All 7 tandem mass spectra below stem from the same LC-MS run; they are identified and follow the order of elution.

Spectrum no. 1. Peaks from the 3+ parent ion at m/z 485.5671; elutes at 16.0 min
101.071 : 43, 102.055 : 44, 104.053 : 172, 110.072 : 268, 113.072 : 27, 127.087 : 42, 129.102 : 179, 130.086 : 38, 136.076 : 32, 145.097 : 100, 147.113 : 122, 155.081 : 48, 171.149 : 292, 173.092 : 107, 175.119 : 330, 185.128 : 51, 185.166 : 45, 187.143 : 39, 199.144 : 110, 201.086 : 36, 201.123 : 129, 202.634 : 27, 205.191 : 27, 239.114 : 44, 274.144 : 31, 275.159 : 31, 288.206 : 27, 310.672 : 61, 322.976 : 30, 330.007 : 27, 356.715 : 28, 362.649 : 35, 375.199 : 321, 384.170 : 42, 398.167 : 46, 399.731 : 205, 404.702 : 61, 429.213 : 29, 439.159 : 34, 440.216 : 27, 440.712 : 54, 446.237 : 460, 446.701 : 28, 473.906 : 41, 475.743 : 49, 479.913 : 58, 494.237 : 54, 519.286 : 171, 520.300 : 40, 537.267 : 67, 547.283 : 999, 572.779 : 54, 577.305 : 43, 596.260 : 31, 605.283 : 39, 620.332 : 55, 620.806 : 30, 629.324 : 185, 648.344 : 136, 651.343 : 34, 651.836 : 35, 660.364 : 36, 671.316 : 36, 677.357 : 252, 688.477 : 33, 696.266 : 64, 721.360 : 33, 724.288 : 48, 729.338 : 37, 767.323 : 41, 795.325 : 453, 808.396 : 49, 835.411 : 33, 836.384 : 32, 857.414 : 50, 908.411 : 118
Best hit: VEQHN(deam)DAITAAER - high, 95%
Intensity explained: 52%; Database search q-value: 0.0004; Protein: Protein translocase subunit SecD (secD, A1B1X3); Neutral mass: 1453.679 Da
Annotation:
547.283 → y5+
446.237 → y4+
795.325 → b7+
175.119 → y1+
375.199 → y3+
110.072 → imm H
201.123 → a2+
908.411 → b8+
173.092 → internal-TA
145.097 → internal-TA-CO
494.237 → b4+
185.128 → internal-AI
724.288 → b6+
155.081 → internal-TA-H2O
398.167 → b7++
102.055 → imm E
101.071 → imm Q
605.283 → y11-NH3++
201.086 → internal-AE
660.364 → y6+
362.649 → b6++
439.159 → internal-HN(deam)DA
274.144 → y5++
429.213 → y4-NH3+

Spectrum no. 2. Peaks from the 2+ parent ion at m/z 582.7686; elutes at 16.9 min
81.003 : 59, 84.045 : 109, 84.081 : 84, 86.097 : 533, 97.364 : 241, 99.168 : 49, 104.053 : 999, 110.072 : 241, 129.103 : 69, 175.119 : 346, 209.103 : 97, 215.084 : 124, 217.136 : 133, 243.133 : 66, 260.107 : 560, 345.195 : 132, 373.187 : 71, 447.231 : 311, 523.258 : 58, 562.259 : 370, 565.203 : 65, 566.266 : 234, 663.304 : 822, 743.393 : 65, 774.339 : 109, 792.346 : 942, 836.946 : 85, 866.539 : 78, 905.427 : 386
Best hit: AGMIETN(deam)GQSR - very high, 99%
Intensity explained: 77%; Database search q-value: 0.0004; Protein: aldehyde dehydrogenase (NAD(+)) (Pden_2755, A1B5P5); Neutral mass: 1163.523 Da
Annotation:
104.053 → imm M
792.346 → y7+
663.304 → y6+
260.107 → b3+
86.097 → imm L/I
905.427 → y8+
562.259 → y5+
175.119 → y1+
447.231 → y4+
345.195 → a4+
774.339 → y7-H2O+
84.045 → imm E-H2O
373.187 → b4+
243.133 → internal-IE

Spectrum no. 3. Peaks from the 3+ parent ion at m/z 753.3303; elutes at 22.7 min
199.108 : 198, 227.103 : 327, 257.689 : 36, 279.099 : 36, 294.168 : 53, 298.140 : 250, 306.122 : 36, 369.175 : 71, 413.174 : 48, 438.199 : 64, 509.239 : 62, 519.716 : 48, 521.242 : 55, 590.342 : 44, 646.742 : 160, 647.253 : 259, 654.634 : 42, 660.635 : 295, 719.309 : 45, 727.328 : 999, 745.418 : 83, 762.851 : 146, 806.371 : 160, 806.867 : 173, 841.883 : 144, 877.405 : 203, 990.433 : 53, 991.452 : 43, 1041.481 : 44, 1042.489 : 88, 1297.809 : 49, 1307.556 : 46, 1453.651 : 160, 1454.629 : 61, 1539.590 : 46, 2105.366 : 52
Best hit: YDPEAASAPGSGNPCHEASAAQK - high, 90%
Protein: Dermcidin (DCD, P81605); Neutral mass: 2256.969 Da
Annotation:
727.328 → y15++
227.103 → internal-PE
660.635 → y21+++
298.140 → internal-PEA
877.405 → y19++
199.108 → internal-PE-CO
806.867 → y17++ isotope
1453.651 → y15+
806.371 → y17++
762.851 → y16++
841.883 → y18++
369.175 → internal-PEAA
521.242 → y10++
990.433 → y21++
1041.481 → y10+
279.099 → b2+

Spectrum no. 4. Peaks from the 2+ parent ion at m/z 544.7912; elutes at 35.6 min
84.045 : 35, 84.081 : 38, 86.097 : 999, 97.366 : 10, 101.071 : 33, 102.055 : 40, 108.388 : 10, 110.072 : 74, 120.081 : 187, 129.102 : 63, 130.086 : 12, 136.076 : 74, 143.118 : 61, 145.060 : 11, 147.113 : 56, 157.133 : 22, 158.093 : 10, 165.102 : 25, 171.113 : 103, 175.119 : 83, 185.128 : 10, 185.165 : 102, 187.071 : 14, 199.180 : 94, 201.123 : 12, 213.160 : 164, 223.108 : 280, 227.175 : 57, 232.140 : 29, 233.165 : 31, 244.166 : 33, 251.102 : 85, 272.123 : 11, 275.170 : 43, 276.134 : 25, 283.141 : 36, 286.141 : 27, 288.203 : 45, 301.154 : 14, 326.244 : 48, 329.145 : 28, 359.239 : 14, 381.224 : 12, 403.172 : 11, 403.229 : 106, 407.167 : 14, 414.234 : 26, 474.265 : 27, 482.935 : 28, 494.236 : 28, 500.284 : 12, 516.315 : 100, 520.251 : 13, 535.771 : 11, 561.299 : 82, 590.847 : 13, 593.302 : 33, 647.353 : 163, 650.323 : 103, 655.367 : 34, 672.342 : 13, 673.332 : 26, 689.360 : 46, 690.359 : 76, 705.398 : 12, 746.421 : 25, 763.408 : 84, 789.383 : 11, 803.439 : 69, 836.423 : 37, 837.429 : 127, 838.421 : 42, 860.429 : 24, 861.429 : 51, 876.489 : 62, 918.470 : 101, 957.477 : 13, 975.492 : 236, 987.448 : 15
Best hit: IGN(deam)GVMIGAGAK - very high, 99%
Intensity explained: 45%; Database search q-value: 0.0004; Protein: Serine acetyltransferase (Pden_2885, A1B625); Neutral mass: 1087.568 Da
Annotation:
86.097 → imm L/I
975.492 → y11+
647.353 → y7+
403.229 → y5+
171.113 → b2+
918.470 → y10+
516.315 → y6+
803.439 → y9+
129.102 → y1-H2O+
143.118 → a2+
147.113 → y1+
275.170 → y3+
84.081 → imm K-NH3
329.145 → internal-GN(deam)GV
286.141 → b3+
746.421 → y8+
130.086 → y1-NH3+
201.123 → y2-NH3+
272.123 → internal-N(deam)GV

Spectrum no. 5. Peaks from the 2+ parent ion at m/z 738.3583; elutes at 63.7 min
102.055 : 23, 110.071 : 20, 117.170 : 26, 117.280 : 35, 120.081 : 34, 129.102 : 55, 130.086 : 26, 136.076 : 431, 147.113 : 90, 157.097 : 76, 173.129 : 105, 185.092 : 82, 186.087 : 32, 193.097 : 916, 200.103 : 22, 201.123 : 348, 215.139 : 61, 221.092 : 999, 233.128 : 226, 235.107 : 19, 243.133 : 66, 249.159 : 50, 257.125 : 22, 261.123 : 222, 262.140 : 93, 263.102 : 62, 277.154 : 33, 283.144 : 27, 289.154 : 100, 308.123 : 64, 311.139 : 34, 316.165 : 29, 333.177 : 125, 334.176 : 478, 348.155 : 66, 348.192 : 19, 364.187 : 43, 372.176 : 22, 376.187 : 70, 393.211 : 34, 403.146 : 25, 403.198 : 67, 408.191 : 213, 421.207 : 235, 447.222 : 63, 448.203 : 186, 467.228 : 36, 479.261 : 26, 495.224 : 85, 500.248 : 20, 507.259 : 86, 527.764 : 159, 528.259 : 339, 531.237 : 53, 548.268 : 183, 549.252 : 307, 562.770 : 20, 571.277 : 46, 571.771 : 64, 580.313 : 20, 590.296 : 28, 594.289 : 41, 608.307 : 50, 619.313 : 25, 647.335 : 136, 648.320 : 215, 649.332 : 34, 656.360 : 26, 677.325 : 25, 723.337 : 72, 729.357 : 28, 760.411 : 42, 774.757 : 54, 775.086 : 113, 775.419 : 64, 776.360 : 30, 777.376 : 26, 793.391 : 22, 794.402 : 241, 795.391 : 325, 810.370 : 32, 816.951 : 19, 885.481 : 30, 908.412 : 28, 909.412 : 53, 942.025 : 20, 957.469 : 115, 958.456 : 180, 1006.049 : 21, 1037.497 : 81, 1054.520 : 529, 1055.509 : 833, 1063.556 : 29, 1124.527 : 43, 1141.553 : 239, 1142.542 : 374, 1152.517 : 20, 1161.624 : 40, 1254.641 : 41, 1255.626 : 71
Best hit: GYLSPYFVTN(deam)ADK - high, 95%
Intensity explained: 73%; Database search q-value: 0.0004; Protein: Chaperonin GroEL (groEL1, A1B877); Neutral mass: 1474.702 Da
Annotation:
221.092 → b2+
193.097 → a2+
1055.509 → y9+
334.176 → b3+
136.076 → imm Y
1142.542 → y10+
201.123 → internal-LS
528.259 → y9++
795.391 → y7+
549.252 → y5+
421.207 → b4+
233.128 → internal-PY-CO
261.123 → internal-PY
648.320 → y6+
408.191 → internal-PYF
448.203 → y4+
958.456 → y8+
333.177 → y3+
173.129 → internal-LS-CO
262.140 → y2+
147.113 → y1+
507.259 → internal-PYFV
495.224 → internal-SPYF
185.092 → internal-SP
1037.497 → y9-H2O+
157.097 → internal-SP-CO
723.337 → internal-PYFVTN(deam)
1255.626 → y11+
403.198 → b4-H2O+
348.155 → internal-SPY
571.771 → y10++
129.102 → y1-H2O+
531.237 → y5-H2O+
608.307 → internal-PYFVT
249.159 → internal-YL-CO
364.187 → internal-YLS
1124.527 → y10-H2O+
311.139 → internal-YF
120.081 → imm F
393.211 → a4+
277.154 → internal-YL
316.165 → b3-H2O+
729.357 → precursor-H2O++
283.144 → internal-YF-CO
130.086 → y1-NH3+
777.376 → y7-H2O+
619.313 → y11-H2O++
403.146 → internal-TN(deam)AD
562.770 → y10-H2O++
500.248 → b5-H2O+
348.192 → internal-FVT

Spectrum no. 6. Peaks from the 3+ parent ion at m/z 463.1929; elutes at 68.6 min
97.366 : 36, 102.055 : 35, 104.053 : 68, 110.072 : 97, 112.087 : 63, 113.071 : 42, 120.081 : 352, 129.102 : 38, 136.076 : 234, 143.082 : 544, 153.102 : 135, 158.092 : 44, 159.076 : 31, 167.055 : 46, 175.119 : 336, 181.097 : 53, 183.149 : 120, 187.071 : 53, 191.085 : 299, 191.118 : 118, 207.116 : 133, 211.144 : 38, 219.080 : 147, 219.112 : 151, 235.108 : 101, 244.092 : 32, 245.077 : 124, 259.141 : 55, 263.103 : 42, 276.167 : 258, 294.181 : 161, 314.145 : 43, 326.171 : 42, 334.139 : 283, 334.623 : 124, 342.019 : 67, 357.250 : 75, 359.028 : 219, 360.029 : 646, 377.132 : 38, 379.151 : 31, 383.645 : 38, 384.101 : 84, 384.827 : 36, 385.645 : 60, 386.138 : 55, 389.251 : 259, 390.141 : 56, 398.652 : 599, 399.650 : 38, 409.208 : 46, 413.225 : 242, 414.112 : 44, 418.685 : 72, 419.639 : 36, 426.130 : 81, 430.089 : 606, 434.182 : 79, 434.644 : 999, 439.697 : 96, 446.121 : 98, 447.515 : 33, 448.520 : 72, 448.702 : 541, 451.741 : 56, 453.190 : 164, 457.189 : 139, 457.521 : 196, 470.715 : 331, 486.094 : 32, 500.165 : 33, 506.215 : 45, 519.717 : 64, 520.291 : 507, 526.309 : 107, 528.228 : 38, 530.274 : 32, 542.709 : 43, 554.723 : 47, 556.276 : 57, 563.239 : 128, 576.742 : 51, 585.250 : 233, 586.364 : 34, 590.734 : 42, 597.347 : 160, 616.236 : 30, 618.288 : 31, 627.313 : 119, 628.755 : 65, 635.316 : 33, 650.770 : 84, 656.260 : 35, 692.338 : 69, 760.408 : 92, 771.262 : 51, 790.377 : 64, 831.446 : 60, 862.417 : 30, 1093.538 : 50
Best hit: SMNDPLGDMLTR, carrying a calcium ion in place of two protons (+37.947 Da) at an undetermined site - high, 90%
Protein: Small ribosomal subunit protein uS8 (rpsH, A1B041); Neutral mass: 1386.557 Da
Annotation:
520.291 → y4+
175.119 → y1+
191.085 → a2+
389.251 → y3+
276.167 → y2+
585.250 → y10++
457.521 → precursor-NH3+++
219.080 → b2+
457.189 → precursor-H2O+++
627.313 → internal-PLGDML
650.770 → y11++
434.182 → y11+++
692.338 → y6+
104.053 → imm M
519.717 → y9-NH3++
112.087 → imm R-NH3
451.741 → y8++
259.141 → y2-NH3+
576.742 → y10-NH3++
158.092 → y1-NH3+
528.228 → y9++
635.316 → y5+
486.094 → b4+
618.288 → y5-NH3+

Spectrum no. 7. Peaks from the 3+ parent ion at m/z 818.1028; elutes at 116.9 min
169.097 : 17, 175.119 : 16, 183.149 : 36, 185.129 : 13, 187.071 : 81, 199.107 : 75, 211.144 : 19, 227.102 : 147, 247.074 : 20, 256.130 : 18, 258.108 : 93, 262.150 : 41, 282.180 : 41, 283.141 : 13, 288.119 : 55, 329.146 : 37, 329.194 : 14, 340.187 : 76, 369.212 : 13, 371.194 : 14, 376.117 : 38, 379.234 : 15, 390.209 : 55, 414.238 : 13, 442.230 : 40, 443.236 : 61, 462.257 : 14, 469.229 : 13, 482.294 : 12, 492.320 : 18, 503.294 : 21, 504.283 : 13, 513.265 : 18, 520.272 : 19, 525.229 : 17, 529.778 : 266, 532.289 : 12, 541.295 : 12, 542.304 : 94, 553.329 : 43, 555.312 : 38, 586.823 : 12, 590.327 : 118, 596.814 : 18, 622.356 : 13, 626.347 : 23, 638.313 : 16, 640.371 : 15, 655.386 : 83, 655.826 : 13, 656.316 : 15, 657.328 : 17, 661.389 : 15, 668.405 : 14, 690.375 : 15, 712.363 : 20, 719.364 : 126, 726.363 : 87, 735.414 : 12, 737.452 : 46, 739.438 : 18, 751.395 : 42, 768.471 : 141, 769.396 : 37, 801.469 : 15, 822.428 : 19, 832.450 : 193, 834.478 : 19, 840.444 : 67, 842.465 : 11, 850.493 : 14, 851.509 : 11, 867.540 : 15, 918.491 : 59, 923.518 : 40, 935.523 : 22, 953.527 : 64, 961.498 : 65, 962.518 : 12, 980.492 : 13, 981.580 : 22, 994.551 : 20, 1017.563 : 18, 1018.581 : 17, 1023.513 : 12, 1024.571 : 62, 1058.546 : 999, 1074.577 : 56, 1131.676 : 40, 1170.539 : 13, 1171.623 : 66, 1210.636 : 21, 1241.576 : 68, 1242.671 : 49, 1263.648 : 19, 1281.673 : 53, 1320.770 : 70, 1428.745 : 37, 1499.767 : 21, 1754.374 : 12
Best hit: ADTPSALLALAGEALPELESLQSR - very high, 99%
Intensity explained: 68%; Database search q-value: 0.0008; Protein: Acyl-CoA dehydrogenase (Pden_2840, A1B5Y0); Neutral mass: 2451.287 Da; Cleavage: one end was not made by the enzyme
Annotation:
1058.546 → y9+
529.778 → y9++
832.450 → y7+
227.102 → internal-PE
719.364 → y6+
590.327 → y5+
258.108 → internal-AGE
187.071 → b2+
340.187 → internal-LPE
199.107 → internal-TP
840.444 → b9+
1171.623 → y10+
961.498 → y8+
953.527 → b10+
1024.571 → b11+
1074.577 → y21-NH3++
288.119 → b3+
390.209 → y3+
1281.673 → b14+
1242.671 → y11+
751.395 → b8-H2O+
282.180 → internal-ALP
262.150 → y2+
1428.745 → y13+
769.396 → b8+
329.146 → internal-AGEA
183.149 → internal-LP-CO
935.523 → b10-H2O+
503.294 → y4+
1499.767 → y14+
1210.636 → b13+
211.144 → internal-LP
822.428 → b9-H2O+
1263.648 → b14-H2O+
256.130 → internal-PSA
525.229 → b6-H2O+
175.119 → y1+
638.313 → b7-H2O+
656.316 → b7+
371.194 → internal-LAGE
185.129 → internal-AL
469.229 → internal-PELE
369.212 → internal-PSAL
482.294 → internal-PSALL

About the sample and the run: Species: Paracoccus denitrificans SD1. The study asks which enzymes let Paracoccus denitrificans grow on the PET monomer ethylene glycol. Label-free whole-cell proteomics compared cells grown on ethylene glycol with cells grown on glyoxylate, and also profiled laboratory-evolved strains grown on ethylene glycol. The sample: material: cells. Proteins were cut into peptides with trypsin. Instrument used: Orbitrap Exploris 480. Fragmentation used: HCD.